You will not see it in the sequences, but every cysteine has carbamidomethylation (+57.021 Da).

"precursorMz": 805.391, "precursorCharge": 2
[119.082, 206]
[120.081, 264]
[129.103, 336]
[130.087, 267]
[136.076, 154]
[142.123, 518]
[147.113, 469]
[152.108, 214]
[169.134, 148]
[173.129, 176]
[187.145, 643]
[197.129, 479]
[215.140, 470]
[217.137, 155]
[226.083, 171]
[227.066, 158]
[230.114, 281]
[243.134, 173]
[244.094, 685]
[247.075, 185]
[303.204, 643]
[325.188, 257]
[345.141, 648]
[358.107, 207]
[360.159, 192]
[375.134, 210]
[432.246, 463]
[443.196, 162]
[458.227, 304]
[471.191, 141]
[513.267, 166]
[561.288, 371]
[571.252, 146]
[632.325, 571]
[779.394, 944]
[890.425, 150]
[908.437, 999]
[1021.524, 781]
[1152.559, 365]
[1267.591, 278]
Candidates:
1. LTQDMLEFAEEGVK 99%
Calculated mass: 1608.7705 Da
Intensity explained: 82%
Cleavages seen: 11 of 13
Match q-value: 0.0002
From protein: Xylosidase/arabinosidase (SMACR_06817, A0A8S8ZLJ4)
Position in protein: 192-205
Stretches of unproven order: L1-T2, G12-V13
Peak labels:
120.081: immonium F
129.103: y1-H2O
130.087: y1-NH3
147.113: y1
187.145: a2
197.129: b2-H2O
215.140: b2
230.114: internal TQ
243.134: internal LE
244.094: internal QD
247.075: internal DM
303.204: y3
325.188: b3-H2O
345.141: internal TQD
360.159: internal DML
375.134: internal QDM
432.246: y4
458.227: b4
561.288: y5
571.252: b5-H2O
632.325: y6
779.394: y7
890.425: y8-H2O
908.437: y8
1021.524: y9
1152.559: y10
1267.591: y11

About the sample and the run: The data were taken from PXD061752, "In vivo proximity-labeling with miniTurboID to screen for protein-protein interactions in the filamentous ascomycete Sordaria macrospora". Sample from Sordaria macrospora. Sample details: material: mycelium, biotin affinity-enriched proteins; medium: Biomalt maize medium. Digestion protease: trypsin. The data come from Q Exactive HF. Note that fragments of known charge are reported as if singly charged.